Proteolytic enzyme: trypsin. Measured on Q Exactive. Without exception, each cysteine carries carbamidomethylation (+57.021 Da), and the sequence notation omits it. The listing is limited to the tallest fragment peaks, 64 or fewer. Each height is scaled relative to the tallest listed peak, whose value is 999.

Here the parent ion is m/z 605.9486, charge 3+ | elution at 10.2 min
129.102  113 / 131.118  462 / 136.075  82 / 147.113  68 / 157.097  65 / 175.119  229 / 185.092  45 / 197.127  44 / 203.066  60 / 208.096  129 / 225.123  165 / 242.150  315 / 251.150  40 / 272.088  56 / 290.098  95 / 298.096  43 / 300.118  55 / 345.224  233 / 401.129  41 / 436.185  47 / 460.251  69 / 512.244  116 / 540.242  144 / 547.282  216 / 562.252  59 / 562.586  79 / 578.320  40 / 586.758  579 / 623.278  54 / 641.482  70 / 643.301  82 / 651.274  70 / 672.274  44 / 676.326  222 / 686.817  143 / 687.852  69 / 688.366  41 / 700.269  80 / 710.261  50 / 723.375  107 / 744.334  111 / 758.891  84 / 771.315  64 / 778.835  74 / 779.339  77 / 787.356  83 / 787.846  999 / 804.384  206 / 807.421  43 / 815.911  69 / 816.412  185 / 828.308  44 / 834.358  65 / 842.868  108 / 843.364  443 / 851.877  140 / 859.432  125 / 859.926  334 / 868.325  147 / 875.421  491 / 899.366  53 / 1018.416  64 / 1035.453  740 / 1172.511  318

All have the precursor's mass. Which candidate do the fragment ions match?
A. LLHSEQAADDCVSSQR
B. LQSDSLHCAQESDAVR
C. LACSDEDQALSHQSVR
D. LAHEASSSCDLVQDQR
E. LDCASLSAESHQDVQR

LQSDSLHCAQESDAVR, labeled B.

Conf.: 0.99
Peak identities:
m/z 175.12: y1
m/z 203.07: SD internal
m/z 225.12: b2-NH3
m/z 242.15: b2
m/z 251.15: LH internal
m/z 272.09: SDS-H2O internal
m/z 290.10: SDS internal
m/z 298.10: HC internal
m/z 345.22: y3
m/z 460.25: y4
m/z 547.28: y5
m/z 586.76: y10++
m/z 643.30: y11++
m/z 676.33: y6
m/z 686.82: y12++
m/z 744.33: y13++
m/z 778.84: y14-H2O++
m/z 779.34: y14-NH3++
m/z 787.36: y7-NH3
m/z 787.85: y14++
m/z 804.38: y7
m/z 842.87: y15-H2O++
m/z 843.36: y15-NH3++
m/z 851.88: y15++
m/z 875.42: y8
m/z 1018.42: y9-NH3
m/z 1035.45: y9
m/z 1172.51: y10